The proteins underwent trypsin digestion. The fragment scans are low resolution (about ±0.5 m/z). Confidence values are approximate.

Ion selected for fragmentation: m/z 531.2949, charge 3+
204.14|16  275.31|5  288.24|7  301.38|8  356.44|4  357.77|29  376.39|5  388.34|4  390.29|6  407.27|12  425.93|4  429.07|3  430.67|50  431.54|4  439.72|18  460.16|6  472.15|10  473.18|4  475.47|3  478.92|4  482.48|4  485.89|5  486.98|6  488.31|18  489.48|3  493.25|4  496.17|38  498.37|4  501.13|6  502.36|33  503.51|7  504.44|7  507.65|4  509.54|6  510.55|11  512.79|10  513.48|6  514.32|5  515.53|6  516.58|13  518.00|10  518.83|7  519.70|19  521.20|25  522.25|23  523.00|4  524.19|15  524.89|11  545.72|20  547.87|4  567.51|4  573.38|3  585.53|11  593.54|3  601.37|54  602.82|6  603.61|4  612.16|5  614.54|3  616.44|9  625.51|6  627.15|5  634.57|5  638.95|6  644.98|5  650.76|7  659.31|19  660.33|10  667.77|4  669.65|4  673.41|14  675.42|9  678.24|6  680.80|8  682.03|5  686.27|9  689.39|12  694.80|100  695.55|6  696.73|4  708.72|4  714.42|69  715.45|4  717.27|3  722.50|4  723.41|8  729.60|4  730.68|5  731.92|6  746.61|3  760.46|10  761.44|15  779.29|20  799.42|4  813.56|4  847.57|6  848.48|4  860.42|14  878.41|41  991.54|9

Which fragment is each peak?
{"204.14": "y2", "301.38": "y6++", "357.77": "y7++", "388.34": "y4", "407.27": "y8++", "430.67": "b8-H2O++", "439.72": "b8++", "496.17": "b9++", "502.36": "y5", "503.51": "y5 13C", "545.72": "b10++", "601.37": "y6", "616.44": "y12-H2O++", "659.31": "b12++", "678.24": "b6", "689.39": "y13++", "694.80": "b13++", "714.42": "y7", "715.45": "y7 13C", "723.41": "b14++", "779.29": "b7", "813.56": "y8", "860.42": "b8-H2O", "878.41": "b8", "991.54": "b9"}

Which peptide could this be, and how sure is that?
LTQGDYTVIVNLAGK
How sure: 0.99

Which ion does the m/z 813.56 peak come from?
m/z 813.56 represents y8, namely the last 8 residues (VIVNLAGK), charge 1+.

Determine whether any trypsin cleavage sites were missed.
No missed sites.